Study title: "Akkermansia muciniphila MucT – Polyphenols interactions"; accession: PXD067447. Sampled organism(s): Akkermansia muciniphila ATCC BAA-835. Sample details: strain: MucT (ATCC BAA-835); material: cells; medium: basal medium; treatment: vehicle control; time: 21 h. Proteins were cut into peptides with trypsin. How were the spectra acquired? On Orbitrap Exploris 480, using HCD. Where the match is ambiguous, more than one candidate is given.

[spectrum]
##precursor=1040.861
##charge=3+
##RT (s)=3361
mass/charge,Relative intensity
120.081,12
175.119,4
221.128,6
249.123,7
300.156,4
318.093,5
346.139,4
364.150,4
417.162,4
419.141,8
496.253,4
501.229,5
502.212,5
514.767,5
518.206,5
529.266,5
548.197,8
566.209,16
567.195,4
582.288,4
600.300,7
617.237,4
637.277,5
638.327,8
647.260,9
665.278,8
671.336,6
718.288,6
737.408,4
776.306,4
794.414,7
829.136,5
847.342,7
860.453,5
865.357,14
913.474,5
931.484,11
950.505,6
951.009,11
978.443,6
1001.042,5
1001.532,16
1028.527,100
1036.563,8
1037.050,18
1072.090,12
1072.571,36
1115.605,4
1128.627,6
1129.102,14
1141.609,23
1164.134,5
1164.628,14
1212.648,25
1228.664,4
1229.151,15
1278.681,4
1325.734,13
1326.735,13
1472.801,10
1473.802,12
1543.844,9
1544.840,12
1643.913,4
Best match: FTDSDVEAIAATGAEVAFLALPHGVAASYAR
Match confidence: 99%
Modified residues: none
Formula: C140H214N36O45
Calculated monoisotopic mass: 3119.5564 Da
Organism: Akkermansia muciniphila
Observed mass: 3119.561 Da
Order not shown by the fragments: F1-T2, S4-D5, G13-V16, G24-V25, S28-A30
Peak labels: 1028.527 -> y10, 1212.648 -> y12, 1141.609 -> y11, 566.209 -> b5, 865.357 -> b8, 1325.734 -> y13, 1326.735 -> y13 isotope, 120.081 -> Imm-F, 1544.840 -> y15 isotope, 1473.802 -> y14 isotope, 931.484 -> y9, 951.009 -> y19^2+ isotope, 1472.801 -> y14, 1543.844 -> y15, 647.260 -> b6-H2O, 638.327 -> y6, 548.197 -> b5-H2O, 1036.563 -> y21^2+, 419.141 -> int(TDSD), 665.278 -> b6, 794.414 -> y8, 249.123 -> b2, 847.342 -> b8-H2O, 221.128 -> a2, 950.505 -> y19^2+, 978.443 -> b9, 1001.042 -> y20^2+, 318.093 -> int(DSD), 1164.134 -> y24^2+, 514.767 -> y10^2+, 913.474 -> y9-H2O, 364.150 -> b3, 417.162 -> int(DSDV), 776.306 -> b7-H2O, 1228.664 -> y25^2+, 175.119 -> y1, 346.139 -> b3-H2O, 300.156 -> int(VEA), 496.253 -> y4